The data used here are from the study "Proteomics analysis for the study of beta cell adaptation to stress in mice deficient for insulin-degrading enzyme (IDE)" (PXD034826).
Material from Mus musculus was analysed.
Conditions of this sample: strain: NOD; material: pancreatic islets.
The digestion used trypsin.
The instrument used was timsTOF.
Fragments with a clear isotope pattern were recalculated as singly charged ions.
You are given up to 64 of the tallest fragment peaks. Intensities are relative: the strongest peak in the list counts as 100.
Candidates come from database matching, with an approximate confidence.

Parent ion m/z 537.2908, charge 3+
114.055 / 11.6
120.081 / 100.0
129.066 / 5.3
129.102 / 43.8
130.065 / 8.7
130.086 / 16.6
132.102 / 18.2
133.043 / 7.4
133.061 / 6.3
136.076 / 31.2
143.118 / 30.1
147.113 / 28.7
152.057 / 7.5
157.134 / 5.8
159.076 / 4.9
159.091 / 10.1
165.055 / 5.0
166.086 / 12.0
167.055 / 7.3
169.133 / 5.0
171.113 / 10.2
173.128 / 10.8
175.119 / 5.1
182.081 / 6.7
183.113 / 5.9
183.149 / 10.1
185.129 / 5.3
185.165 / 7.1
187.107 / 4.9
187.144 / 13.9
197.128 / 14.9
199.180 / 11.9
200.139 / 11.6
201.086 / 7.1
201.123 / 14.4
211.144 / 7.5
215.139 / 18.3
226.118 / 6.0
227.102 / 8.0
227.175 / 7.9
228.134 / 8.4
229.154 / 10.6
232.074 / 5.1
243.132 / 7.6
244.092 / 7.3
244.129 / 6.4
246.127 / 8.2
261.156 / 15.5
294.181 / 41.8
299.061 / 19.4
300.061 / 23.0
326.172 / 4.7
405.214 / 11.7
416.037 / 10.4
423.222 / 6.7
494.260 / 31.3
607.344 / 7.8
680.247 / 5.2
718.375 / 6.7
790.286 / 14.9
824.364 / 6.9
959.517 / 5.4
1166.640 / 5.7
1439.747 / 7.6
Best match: VAC[Carbamidomethyl]ITEQVLTLVNK with a sodium ion in place of a proton (+21.982 Da) (unlocalised) (0.40)
Observed mass: 1608.851 Da
Labelled peaks: 147.113 y1, 261.156 y2, 1166.640 y10, 1439.747 y12, 171.113 b2, 824.364 b7, 129.102 y1-H2O, 130.086 y1-NH3, 244.129 y2-NH3, 143.118 a2, 133.043 imm(C(cam))